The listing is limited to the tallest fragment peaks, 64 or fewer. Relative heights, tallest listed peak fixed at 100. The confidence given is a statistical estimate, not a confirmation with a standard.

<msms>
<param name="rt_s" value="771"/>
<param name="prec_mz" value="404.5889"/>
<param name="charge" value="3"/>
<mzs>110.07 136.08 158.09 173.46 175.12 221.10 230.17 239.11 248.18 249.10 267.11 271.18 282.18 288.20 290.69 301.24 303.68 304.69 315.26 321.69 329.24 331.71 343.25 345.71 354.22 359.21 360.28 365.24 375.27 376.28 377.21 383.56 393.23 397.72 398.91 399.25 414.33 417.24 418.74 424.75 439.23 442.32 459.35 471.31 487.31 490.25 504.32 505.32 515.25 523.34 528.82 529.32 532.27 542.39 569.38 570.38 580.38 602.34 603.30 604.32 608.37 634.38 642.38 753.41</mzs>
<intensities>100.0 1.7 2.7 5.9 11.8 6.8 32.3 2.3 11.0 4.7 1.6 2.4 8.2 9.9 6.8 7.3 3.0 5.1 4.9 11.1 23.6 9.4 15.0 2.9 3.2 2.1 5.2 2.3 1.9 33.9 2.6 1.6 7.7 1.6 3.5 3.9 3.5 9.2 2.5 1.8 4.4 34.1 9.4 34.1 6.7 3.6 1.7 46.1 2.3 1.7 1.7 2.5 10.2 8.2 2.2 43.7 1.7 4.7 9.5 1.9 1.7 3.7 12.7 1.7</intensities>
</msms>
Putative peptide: [TMT6plex]-LVAGHEK[TMT6plex]
Reliability: highly likely
Modifications: a TMT 6/10/11-plex tag on the N-terminus and a TMT 6/10/11-plex tag on K7
Mass error: +0.8 ppm
Intensity explained: 60%
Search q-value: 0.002
Protein's organism: Homo sapiens
Fragment matches: [(376.28, "y1"), (505.32, "y2"), (642.38, "y3"), (321.69, "y3^2"), (343.25, "b1"), (442.32, "b2"), (570.38, "b4"), (354.22, "b5^2"), (418.74, "b6^2"), (487.31, "y2-H2O"), (753.41, "y5-NH3"), (377.21, "y5-NH3^2"), (315.26, "a1"), (414.33, "a2"), (542.39, "a4"), (398.91, "p-NH3^3"), (239.11, "HE-CO internal"), (249.10, "HE-H2O internal"), (267.11, "HE internal"), (110.07, "imm H"), (230.17, "whole tag"), (399.25, "p-NH3^3+i")]

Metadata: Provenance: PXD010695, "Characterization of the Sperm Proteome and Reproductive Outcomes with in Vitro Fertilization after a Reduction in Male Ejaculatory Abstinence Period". The sample analysed here came from Homo sapiens. Sample conditions: material: sperm from semen; clinical group: normal. Proteolytic enzyme: trypsin. Spectra were acquired by HCD fragmentation; the instrument was Orbitrap Fusion.